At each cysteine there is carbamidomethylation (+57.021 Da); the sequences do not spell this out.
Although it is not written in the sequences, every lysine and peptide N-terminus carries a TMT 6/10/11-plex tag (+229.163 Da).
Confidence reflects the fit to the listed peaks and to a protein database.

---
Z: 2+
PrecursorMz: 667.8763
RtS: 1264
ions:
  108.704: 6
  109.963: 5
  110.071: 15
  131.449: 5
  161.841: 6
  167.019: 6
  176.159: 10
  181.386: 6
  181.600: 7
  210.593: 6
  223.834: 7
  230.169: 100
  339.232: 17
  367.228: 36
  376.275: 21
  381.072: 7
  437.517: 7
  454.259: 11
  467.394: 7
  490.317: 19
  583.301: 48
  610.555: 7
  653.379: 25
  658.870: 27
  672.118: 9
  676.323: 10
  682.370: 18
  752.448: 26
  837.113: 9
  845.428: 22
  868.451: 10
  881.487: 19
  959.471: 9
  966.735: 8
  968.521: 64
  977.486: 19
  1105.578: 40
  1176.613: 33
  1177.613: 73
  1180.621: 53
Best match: HSEVYNK
Reliability: confident, 99%
Close rivals: n/a
Modifications: only the fixed ones; Matched intensity: 57%; Cleavages seen: 6 of 6; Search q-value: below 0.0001; Organism: Felis catus; Precursor neutral mass: 1333.738 Da; Order not shown by the fragments: none
Ions assigned:
110.071,H immonium
230.169,tag ion
339.232,a1
367.228,b1
376.275,y1
454.259,b2
490.317,y2
583.301,b3
653.379,y3
658.870,parent-H2O++
682.370,b4
752.448,y4
845.428,b5
881.487,y5
959.471,b6
968.521,y6

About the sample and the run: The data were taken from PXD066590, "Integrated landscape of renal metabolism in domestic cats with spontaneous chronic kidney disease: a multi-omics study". Species of origin: Felis catus. Protease used: trypsin. Instrument for these spectra: Orbitrap Fusion Lumos.